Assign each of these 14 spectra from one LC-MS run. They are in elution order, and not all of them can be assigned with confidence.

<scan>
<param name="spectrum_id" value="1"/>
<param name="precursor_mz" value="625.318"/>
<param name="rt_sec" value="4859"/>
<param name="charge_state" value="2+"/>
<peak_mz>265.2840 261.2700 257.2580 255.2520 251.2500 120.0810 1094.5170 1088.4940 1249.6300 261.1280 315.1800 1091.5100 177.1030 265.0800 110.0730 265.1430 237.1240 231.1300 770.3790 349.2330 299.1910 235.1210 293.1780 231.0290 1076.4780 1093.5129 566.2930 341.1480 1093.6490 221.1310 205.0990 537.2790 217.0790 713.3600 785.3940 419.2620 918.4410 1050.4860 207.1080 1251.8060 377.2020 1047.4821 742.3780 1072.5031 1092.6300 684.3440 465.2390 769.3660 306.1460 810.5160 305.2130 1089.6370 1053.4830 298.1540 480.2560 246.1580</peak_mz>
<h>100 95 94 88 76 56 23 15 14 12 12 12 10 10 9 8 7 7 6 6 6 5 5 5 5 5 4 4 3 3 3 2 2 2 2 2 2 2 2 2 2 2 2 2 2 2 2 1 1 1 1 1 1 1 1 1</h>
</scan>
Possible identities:
1) (+304.21)-C(+57.02)TFGFSAR [more likely than not, 70%]
2) something unlisted [less likely, 30%]
Fragment ions: [(120.0810, "F immonium"), (246.1580, "y2"), (305.2130, "tag ion"), (315.1800, "y3-H2O"), (465.2390, "b1"), (480.2560, "y4"), (537.2790, "y5"), (566.2930, "b2"), (684.3440, "y6"), (713.3600, "b3"), (770.3790, "b4"), (785.3940, "y7"), (1249.6300, "prec")]

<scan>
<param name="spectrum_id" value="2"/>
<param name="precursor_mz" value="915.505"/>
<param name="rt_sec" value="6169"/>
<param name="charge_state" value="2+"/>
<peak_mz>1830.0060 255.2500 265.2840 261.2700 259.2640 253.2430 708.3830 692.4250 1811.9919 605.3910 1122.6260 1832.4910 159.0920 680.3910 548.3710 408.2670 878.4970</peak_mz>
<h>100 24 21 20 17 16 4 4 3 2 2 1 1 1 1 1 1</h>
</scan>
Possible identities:
1) (+304.21)-TSSGAPFWSGPK(+304.21) [highly likely, 90%]
Monoisotopic mass: 1828.9969 Da | Explained intensity: 53% | Protein's organism: Cricetulus griseus | Cleavage: one end was not made by the enzyme
Fragment ions: [(159.0920, "W immonium"), (548.3710, "y2"), (605.3910, "y3"), (680.3910, "a5"), (692.4250, "y4"), (708.3830, "b5"), (878.4970, "y5"), (1122.6260, "y7"), (1830.0060, "prec")]

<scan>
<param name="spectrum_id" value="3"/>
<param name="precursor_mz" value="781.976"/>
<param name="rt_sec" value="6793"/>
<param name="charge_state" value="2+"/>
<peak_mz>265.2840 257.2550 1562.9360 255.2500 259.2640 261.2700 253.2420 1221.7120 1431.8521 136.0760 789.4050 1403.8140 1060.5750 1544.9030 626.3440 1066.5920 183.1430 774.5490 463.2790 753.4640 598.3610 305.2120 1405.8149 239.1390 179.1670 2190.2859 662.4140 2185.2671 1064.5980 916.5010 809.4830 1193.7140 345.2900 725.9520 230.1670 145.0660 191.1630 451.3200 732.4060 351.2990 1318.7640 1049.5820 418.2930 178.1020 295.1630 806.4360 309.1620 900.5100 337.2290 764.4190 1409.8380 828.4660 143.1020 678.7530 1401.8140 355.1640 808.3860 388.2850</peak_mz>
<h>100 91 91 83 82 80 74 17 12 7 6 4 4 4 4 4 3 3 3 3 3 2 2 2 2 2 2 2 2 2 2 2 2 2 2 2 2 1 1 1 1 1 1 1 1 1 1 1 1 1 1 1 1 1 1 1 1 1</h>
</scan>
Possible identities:
1) (+304.21)-SAYYK(+304.21)PLL [more likely than not, 80%]
2) something unlisted [less likely, 20%]
Fragment ions: [(136.0760, "Y immonium"), (305.2120, "tag ion"), (463.2790, "b2"), (598.3610, "a3"), (626.3440, "b3"), (774.5490, "y4"), (789.4050, "b4"), (1193.7140, "a5"), (1221.7120, "b5"), (1318.7640, "b6"), (1431.8521, "b7"), (1562.9360, "prec")]

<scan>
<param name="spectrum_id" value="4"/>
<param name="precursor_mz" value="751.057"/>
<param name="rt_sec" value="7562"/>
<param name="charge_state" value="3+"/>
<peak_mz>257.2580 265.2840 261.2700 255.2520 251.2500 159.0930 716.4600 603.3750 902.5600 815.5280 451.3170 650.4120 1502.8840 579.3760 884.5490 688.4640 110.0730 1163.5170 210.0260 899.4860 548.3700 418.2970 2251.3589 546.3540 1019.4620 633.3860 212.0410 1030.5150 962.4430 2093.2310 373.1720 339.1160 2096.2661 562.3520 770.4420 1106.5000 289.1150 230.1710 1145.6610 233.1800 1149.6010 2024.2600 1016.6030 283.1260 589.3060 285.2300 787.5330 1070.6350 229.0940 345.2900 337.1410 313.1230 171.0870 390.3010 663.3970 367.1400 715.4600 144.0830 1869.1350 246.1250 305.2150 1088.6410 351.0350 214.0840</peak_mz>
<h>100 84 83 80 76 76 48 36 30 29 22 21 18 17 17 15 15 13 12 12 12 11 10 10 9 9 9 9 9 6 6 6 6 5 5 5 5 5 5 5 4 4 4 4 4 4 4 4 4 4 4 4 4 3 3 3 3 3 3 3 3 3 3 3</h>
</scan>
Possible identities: unknown

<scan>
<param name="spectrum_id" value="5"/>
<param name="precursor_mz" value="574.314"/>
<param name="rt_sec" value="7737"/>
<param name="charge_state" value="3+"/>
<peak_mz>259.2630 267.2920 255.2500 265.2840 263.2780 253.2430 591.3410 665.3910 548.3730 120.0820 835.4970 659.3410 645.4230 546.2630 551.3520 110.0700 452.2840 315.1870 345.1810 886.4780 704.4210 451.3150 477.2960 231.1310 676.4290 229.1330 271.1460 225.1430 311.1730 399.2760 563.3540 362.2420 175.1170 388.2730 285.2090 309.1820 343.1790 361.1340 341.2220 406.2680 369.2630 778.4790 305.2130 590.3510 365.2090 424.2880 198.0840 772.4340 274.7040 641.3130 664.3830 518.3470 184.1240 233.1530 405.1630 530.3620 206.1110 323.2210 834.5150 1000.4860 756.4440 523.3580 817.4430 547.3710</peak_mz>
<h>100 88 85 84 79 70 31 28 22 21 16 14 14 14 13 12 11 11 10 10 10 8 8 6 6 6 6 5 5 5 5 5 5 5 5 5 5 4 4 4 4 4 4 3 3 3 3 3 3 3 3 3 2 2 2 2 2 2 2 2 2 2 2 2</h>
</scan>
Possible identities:
1) (+304.21)-TANLMNLLAENGR [highly likely, 90%]
Monoisotopic mass: 1719.9262 Da | Explained intensity: 13% | Cleavage: one end was not made by the enzyme
Fragment ions: [(175.1170, "y1"), (305.2130, "tag ion"), (406.2680, "b1"), (477.2960, "b2"), (546.2630, "y5"), (563.3540, "a3"), (591.3410, "b3"), (659.3410, "y6"), (676.4290, "a4"), (704.4210, "b4"), (772.4340, "y7"), (817.4430, "b5-H2O"), (886.4780, "y8"), (1000.4860, "y9-NH3")]

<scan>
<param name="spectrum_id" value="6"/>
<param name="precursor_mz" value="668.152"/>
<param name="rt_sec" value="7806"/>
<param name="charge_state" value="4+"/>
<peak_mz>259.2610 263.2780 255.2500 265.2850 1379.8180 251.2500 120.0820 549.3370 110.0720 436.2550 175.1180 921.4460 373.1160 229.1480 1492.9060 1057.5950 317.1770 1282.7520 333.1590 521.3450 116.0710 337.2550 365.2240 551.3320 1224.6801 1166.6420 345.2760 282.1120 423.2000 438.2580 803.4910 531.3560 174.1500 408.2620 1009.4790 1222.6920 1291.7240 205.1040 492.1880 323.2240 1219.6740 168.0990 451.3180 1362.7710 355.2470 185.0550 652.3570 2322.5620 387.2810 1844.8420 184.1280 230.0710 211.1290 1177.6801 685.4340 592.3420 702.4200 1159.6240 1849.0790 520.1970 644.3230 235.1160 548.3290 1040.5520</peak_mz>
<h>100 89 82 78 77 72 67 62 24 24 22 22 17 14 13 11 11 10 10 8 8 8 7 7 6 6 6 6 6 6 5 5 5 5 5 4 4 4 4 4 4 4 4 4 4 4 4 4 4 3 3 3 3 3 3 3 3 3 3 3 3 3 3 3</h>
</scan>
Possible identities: no peptide assigned

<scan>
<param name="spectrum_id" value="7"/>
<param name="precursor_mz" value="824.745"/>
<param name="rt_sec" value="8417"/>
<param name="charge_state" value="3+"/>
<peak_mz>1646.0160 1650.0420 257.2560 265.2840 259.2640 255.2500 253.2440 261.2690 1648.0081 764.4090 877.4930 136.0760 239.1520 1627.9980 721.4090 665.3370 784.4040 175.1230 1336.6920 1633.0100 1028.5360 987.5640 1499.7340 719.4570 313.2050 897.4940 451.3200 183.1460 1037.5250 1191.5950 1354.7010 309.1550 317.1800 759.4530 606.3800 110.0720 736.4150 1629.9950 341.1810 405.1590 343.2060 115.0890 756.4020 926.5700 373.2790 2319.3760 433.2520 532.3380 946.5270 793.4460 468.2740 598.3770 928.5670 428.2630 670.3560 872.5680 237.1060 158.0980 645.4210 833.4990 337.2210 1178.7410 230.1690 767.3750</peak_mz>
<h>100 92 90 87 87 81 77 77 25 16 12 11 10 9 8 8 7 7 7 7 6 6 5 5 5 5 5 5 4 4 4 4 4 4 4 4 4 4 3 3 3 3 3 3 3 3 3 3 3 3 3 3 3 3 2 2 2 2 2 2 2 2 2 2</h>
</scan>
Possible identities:
1) (+304.21)-STDGVLC(+57.02)PFYMINQNPGVR [highly likely, 90%]
Monoisotopic mass: 2471.2262 Da | Explained intensity: 9% | Cleavage: one end was not made by the enzyme
Fragment ions: [(136.0760, "Y immonium"), (428.2630, "y4"), (665.3370, "b4"), (670.3560, "y6"), (736.4150, "a5"), (764.4090, "b5"), (767.3750, "y7-NH3"), (784.4040, "y7"), (877.4930, "b6"), (897.4940, "y8"), (1028.5360, "y9"), (1037.5250, "b7"), (1191.5950, "y10")]

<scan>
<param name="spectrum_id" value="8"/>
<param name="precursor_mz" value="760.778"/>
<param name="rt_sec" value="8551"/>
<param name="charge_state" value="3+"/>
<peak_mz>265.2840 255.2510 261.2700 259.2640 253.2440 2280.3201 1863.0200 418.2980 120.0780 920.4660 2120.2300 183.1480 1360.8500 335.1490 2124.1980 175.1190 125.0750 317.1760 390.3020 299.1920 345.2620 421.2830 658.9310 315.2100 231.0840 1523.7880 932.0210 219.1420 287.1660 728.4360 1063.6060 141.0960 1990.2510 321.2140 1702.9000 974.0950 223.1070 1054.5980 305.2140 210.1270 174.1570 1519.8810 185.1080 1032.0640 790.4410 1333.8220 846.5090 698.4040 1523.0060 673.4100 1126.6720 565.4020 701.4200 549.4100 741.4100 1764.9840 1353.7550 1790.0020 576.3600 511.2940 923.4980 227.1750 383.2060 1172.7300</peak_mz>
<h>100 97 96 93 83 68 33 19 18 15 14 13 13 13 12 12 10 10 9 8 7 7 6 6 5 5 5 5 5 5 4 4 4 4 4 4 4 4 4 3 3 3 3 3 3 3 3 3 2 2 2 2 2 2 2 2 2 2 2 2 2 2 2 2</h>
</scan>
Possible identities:
1) (+304.21)-IPWVQK(+304.21)PIIFDC(+57.02)R [about even, 45%]
2) something unlisted [about even, 55%]
Fragment ions: [(120.0780, "F immonium"), (175.1190, "y1"), (305.2140, "tag ion"), (335.1490, "y2"), (390.3020, "a1"), (418.2980, "b1"), (701.4200, "b3"), (790.4410, "y10++"), (920.4660, "y7"), (923.4980, "y12-NH3++"), (932.0210, "y12++"), (1360.8500, "b6"), (1863.0200, "y12"), (2280.3201, "prec")]

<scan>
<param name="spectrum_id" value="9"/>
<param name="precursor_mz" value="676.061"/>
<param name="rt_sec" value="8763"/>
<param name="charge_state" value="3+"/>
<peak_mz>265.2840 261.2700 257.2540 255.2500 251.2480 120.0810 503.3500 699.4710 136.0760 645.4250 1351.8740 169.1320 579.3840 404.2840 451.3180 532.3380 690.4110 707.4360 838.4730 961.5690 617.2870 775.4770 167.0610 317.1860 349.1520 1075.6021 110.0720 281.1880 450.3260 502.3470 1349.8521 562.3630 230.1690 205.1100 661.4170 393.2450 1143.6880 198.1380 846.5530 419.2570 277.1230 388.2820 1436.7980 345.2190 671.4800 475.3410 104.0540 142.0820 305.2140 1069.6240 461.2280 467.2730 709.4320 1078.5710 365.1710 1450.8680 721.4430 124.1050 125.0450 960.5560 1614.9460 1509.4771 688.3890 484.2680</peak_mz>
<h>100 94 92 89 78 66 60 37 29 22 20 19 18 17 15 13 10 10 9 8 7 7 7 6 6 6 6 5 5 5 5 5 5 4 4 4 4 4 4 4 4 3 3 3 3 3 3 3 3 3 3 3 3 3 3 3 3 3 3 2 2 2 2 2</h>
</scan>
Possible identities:
1) (+304.21)-VVPVFDNLMQQK(+304.21) [almost certain, 99%]
Monoisotopic mass: 2025.1578 Da | Explained intensity: 28% | Protein's organism: Cricetulus griseus | Cleavage: one end was not made by the enzyme
Fragment ions: [(104.0540, "M immonium"), (120.0810, "F immonium"), (305.2140, "tag ion"), (404.2840, "b1"), (451.3180, "y1"), (503.3500, "b2"), (562.3630, "y2-NH3"), (579.3840, "y2"), (671.4800, "a4"), (690.4110, "y3-NH3"), (699.4710, "b4"), (707.4360, "y3"), (838.4730, "y4"), (846.5530, "b5"), (961.5690, "b6"), (1075.6021, "b7")]

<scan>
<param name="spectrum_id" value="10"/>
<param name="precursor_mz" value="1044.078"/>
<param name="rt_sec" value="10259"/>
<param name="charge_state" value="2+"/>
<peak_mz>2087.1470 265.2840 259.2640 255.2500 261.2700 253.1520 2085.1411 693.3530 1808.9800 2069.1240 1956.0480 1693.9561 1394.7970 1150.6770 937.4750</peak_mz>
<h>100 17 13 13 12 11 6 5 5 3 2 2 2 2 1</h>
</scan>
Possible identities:
1) (+304.21)-C(+57.02)LDPFPNLK(+304.21)DFL [highly likely, 90%]
Monoisotopic mass: 2086.1418 Da | Explained intensity: 62% | Cleavage: one end was not made by the enzyme
Fragment ions: [(693.3530, "b3"), (937.4750, "b5"), (1150.6770, "y7"), (1394.7970, "y9"), (1693.9561, "b9"), (1808.9800, "b10"), (1956.0480, "b11"), (2087.1470, "prec")]

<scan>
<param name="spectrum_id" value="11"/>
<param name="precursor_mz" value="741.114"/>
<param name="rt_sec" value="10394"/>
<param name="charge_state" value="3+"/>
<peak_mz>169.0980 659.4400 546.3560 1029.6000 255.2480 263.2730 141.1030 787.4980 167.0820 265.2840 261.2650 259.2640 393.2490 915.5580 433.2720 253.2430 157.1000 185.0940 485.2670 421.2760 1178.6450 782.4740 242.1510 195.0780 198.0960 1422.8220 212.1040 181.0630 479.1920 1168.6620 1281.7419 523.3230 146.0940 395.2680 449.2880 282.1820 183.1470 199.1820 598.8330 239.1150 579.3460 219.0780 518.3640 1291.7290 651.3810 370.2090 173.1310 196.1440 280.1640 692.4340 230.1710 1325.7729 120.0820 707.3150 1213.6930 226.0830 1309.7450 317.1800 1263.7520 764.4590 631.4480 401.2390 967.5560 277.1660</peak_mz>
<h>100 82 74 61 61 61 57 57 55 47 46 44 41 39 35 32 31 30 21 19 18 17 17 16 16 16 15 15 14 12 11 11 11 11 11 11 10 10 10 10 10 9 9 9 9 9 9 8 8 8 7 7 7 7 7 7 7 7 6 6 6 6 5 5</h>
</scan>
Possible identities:
1) (+304.21)-QIIQQNPSLLPALLQQI [almost certain, 99%]
Monoisotopic mass: 2220.3166 Da | Explained intensity: 33% | Protein's organism: Cricetulus griseus | Cleavage: one end was not made by the enzyme
Fragment ions: [(242.1510, "y2-H2O"), (282.1820, "int LPA"), (370.2090, "y3-H2O"), (433.2720, "b1"), (518.3640, "a2"), (523.3230, "int PALLQ"), (546.3560, "b2"), (579.3460, "int PSLLPA"), (631.4480, "a3"), (651.3810, "int PALLQQ"), (659.4400, "b3"), (782.4740, "y7"), (787.4980, "b4"), (915.5580, "b5"), (1029.6000, "b6"), (1213.6930, "b8"), (1309.7450, "b9-NH3"), (1422.8220, "b10-NH3")]

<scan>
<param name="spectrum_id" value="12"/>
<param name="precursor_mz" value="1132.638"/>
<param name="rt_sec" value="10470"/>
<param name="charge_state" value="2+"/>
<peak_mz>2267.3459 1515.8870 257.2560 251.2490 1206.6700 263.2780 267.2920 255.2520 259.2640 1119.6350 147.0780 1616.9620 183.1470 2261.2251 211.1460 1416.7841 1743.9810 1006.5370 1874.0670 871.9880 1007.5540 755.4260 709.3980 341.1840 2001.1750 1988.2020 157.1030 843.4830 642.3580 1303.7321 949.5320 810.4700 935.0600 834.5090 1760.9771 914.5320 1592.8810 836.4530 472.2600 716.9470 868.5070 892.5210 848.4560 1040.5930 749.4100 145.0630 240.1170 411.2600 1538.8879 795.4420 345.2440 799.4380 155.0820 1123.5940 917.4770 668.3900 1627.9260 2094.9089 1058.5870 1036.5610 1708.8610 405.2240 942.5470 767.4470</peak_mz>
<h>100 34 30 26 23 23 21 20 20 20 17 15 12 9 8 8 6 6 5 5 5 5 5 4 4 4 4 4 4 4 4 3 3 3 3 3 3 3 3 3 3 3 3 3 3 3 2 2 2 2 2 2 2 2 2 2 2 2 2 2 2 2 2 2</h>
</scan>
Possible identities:
1) (+304.21)-GTLMELGISPIVTSGLIMQ [almost certain, 99%]
Monoisotopic mass: 2263.2492 Da | Explained intensity: 25% | Cleavage: one end was not made by the enzyme
Fragment ions: [(147.0780, "y1"), (411.2600, "int ISPI"), (836.4530, "b5"), (848.4560, "y8"), (949.5320, "b6"), (1006.5370, "b7"), (1040.5930, "y10-H2O"), (1058.5870, "y10"), (1119.6350, "b8"), (1206.6700, "b9"), (1303.7321, "b10"), (1416.7841, "b11"), (1515.8870, "b12"), (1760.9771, "b15"), (1874.0670, "b16")]

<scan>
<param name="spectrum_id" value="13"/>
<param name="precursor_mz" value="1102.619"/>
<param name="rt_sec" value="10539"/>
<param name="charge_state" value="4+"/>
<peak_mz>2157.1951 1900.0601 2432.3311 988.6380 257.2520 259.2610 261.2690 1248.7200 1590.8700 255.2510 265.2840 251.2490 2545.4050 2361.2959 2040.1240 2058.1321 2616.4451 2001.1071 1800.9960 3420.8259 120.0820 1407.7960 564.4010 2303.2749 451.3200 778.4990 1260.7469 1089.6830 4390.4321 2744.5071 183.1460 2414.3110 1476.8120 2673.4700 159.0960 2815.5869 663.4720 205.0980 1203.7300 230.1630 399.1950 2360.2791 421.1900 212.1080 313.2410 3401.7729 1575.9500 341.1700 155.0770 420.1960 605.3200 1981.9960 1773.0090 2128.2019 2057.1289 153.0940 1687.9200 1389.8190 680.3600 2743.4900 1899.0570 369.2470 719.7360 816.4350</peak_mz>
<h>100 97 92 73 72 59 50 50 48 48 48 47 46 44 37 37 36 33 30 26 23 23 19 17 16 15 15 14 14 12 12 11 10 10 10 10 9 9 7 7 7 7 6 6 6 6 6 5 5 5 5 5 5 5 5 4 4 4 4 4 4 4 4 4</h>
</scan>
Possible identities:
1) (+304.21)-GENPNK(+304.21)PM(+15.99)N(-17.03)PLVTGVFGAIAGAASVFGNTPLDVIK(+304.21) [less likely, 30%]
2) something unlisted [more likely than not, 70%]
Fragment ions: [(120.0820, "F immonium"), (451.3200, "y1"), (564.4010, "y2"), (605.3200, "b3"), (663.4720, "y3"), (778.4990, "y4"), (988.6380, "y6"), (1089.6830, "y7"), (1203.7300, "y8"), (1248.7200, "b6"), (1260.7469, "y9"), (1389.8190, "y10-H2O"), (1407.7960, "y10"), (1899.0570, "b12"), (2057.1289, "b14"), (2360.2791, "b17"), (2743.4900, "b22"), (2744.5071, "b22 iso1"), (3401.7729, "b29-H2O")]

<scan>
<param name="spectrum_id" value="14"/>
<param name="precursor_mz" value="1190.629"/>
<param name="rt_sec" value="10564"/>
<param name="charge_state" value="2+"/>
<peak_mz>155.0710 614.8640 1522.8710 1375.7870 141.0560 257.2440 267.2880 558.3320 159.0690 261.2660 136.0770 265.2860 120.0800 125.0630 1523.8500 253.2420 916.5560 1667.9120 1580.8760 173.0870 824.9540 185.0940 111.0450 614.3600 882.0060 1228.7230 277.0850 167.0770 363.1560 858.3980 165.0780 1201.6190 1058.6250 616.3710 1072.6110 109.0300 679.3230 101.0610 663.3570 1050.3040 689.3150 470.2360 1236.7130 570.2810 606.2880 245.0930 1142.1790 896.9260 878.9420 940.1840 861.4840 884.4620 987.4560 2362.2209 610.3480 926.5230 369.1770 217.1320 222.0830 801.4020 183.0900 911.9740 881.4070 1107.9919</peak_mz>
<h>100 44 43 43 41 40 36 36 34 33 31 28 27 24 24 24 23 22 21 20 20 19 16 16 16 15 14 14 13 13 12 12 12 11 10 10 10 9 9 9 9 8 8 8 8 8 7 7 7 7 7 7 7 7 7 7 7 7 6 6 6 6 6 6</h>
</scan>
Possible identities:
1) (+304.21)-AGSVPSLAAGLFFGSLAGYGAY [about even, 55%]
2) something unlisted [about even, 45%]
Fragment ions: [(120.0800, "F immonium"), (136.0770, "Y immonium"), (858.3980, "y9"), (916.5560, "b7"), (987.4560, "y10-H2O"), (1058.6250, "b9"), (1228.7230, "b11"), (1375.7870, "b12"), (1522.8710, "b13")]

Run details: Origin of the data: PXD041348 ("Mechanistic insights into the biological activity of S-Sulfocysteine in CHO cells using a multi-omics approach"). Organism of origin: Cricetulus griseus. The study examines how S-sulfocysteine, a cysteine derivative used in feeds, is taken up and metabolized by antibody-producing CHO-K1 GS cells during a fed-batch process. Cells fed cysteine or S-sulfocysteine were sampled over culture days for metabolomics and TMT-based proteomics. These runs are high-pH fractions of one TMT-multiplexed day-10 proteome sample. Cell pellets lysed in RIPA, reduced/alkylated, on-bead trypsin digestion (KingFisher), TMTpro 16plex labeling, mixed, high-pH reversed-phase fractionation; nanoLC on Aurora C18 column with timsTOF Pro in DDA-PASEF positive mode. Cleavage enzyme: trypsin. Source instrument: timsTOF Pro.